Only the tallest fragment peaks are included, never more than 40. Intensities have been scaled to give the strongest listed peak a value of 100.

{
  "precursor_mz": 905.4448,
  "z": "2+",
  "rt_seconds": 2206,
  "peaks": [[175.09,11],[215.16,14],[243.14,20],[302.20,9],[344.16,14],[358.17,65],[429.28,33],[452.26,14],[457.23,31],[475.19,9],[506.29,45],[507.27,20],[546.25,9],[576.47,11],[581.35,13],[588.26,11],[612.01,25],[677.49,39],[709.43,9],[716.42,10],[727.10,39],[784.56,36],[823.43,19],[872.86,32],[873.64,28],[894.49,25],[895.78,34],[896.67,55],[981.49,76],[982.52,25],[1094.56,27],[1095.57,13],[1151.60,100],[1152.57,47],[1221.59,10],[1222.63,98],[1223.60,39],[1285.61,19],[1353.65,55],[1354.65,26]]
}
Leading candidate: IEDVMAGLSANKENYR
Estimated confidence: 0.99
Alternatives: n/a
Mods: none
Precursor mass error: +1.3 ppm
Matched intensity: 81%
Protein match: Pleckstrin homology domain-containing family A member 7 (Plekha7, Q3UIL6)
Protein positions: 812-827
Organism: Mus musculus
Observed mass: 1808.875 Da
Order not shown by the fragments: I1-E2, N14-Y15
Assignments: 175.09 [y1 +R], 452.26 [y3 +NY], 581.35 [y4 +E], 709.43 [y5 +K], 823.43 [y6 +N], 894.49 [y7 +A], 981.49 [y8 +S], 1094.56 [y9 +L], 1151.60 [y10 +G], 576.47 [y10++], 1222.63 [y11 +A], 612.01 [y11++], 1353.65 [y12 +M], 677.49 [y12++], 727.10 [y13++ +V], 784.56 [y14++ +D], 243.14 [b2 +IE], 358.17 [b3 +D], 457.23 [b4 +V], 588.26 [b5 +M], 716.42 [b7 +AG], 215.16 [a2], 429.28 [a4], 896.67 [prec-H2O++], 982.52 [y8 iso1], 1095.57 [y9 iso1], 1152.57 [y10 iso1], 1223.60 [y11 iso1], 1354.65 [y12 iso1]

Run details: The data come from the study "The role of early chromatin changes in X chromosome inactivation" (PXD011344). Material from Mus musculus was analysed. The digestion used trypsin. The instrument was Orbitrap Fusion, and the fragmentation method was HCD. Fragment masses are of low resolution, good to about 0.5 m/z.